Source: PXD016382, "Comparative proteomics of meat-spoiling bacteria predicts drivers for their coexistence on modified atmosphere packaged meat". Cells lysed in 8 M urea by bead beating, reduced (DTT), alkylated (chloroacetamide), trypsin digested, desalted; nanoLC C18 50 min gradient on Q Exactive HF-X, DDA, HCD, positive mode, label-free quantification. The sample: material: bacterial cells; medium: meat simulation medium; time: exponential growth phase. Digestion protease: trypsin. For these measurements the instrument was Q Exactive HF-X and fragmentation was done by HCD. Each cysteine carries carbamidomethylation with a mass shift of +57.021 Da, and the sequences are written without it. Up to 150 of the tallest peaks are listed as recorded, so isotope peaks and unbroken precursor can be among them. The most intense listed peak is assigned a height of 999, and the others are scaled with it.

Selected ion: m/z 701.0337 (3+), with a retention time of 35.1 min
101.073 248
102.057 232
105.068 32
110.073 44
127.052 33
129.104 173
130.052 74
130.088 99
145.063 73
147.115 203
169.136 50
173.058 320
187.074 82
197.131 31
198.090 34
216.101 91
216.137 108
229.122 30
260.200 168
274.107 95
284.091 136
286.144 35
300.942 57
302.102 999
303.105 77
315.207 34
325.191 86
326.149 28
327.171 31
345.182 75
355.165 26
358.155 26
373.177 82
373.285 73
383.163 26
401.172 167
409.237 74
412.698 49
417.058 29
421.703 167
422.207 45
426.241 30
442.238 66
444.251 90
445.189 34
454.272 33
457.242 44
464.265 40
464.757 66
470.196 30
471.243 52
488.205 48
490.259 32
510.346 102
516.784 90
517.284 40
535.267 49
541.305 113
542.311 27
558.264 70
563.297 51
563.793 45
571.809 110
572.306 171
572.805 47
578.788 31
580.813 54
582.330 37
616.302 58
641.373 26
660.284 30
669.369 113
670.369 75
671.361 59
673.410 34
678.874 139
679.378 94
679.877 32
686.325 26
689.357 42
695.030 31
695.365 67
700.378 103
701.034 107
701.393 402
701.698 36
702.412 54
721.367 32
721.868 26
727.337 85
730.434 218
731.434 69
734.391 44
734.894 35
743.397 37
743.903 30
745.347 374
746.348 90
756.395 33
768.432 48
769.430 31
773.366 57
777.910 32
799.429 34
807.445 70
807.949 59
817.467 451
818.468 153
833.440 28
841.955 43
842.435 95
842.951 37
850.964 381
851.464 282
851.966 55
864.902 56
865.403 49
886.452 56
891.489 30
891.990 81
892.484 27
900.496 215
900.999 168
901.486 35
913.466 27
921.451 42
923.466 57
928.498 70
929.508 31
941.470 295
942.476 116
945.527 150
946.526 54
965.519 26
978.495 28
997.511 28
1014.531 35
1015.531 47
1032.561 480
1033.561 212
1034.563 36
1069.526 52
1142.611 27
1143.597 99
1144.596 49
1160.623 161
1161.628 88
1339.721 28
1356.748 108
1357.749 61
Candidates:
- DGEVSKEPVQSQSGYHIIK: 0.99
Formula: C91H145N25O32 | Calculated monoisotopic mass: 2100.0487 Da | Precursor error: +14.5 ppm | Explained intensity: 83% | Bond coverage: 17 of 18 | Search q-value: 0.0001 | Observed mass: 2100.079 Da | Order not fixed by the main ion series: D1-G2
Peaks accounted for:
* 101.073 = Imm-Q
* 102.057 = Imm-E
* 110.073 = Imm-H
* 129.104 = y1-H2O
* 130.088 = y1-NH3
* 145.063 = a2
* 147.115 = y1
* 169.136 = internal PV-CO
* 173.058 = b2
* 187.074 = internal GE
* 197.131 = internal PV
* 198.090 = internal QS-H2O
* 216.101 = internal QS
* 216.137 = internal SK
* 229.122 = internal EV
* 260.200 = y2
* 274.107 = a3
* 284.091 = b3-H2O
* 286.144 = internal GEV
* 302.102 = b3
* 303.105 = b3 isotope
* 315.207 = internal VSK
* 325.191 = internal PVQ
* 327.171 = internal SKE-H2O
* 345.182 = internal SKE
* 358.155 = internal GYH
* 373.177 = b7++
* 373.285 = y3
* 383.163 = b4-H2O
* 401.172 = b4
* 409.237 = y7++
* 412.698 = b8-H2O++
* 421.703 = b8++
* 422.207 = b8++ isotope
* 442.238 = internal SKEP
* 444.251 = internal EVSK
* 445.189 = internal SGYH
* 454.272 = internal KEPV
* 464.265 = y8-H2O++
* 464.757 = y8-NH3++
* 470.196 = b5-H2O
* 471.243 = b9++
* 488.205 = b5
* 510.346 = y4
* 516.784 = y9++
* 517.284 = y9++ isotope
* 535.267 = b10++
* 571.809 = y10-H2O++
* 572.306 = y10-NH3++
* 572.805 = y10-NH3++ isotope
* 578.788 = b11++
* 580.813 = y10++
* 616.302 = b6
* 673.410 = y5
* 678.874 = y12++
* 679.378 = y12++ isotope
* 679.877 = y12++ 2nd isotope
* 686.325 = b13++
* 695.030 = parent-H2O+++
* 695.365 = parent-H2O+++ isotope
* 701.034 = parent+++
* 727.337 = b7-H2O
* 730.434 = y6
* 731.434 = y6 isotope
* 734.391 = y13-H2O++
* 734.894 = y13-H2O++ isotope
* 743.397 = y13++
* 743.903 = y13++ isotope
* 745.347 = b7
* 746.348 = b7 isotope
* 807.445 = y14++
* 807.949 = y14++ isotope
* 817.467 = y7
* 818.468 = y7 isotope
* 841.955 = y15-H2O++
* 850.964 = y15++
* 851.464 = y15++ isotope
* 851.966 = y15++ 2nd isotope
* 864.902 = b16++
* 865.403 = b16++ isotope
* 891.489 = y16-H2O++
* 891.990 = y16-NH3++
* 892.484 = y16-NH3++ isotope
* 900.496 = y16++
* 900.999 = y16++ isotope
* 921.451 = b17++
* 923.466 = b9-H2O
* 928.498 = y8-NH3
* 929.508 = y8-NH3 isotope
* 941.470 = b9
* 942.476 = b9 isotope
* 945.527 = y8
* 946.526 = y8 isotope
* 1015.531 = y9-NH3
* 1032.561 = y9
* 1033.561 = y9 isotope
* 1034.563 = y9 2nd isotope
* 1069.526 = b10
* 1142.611 = y10-H2O
* 1143.597 = y10-NH3
* 1144.596 = y10-NH3 isotope
* 1160.623 = y10
* 1161.628 = y10 isotope
* 1339.721 = y12-NH3
* 1356.748 = y12
* 1357.749 = y12 isotope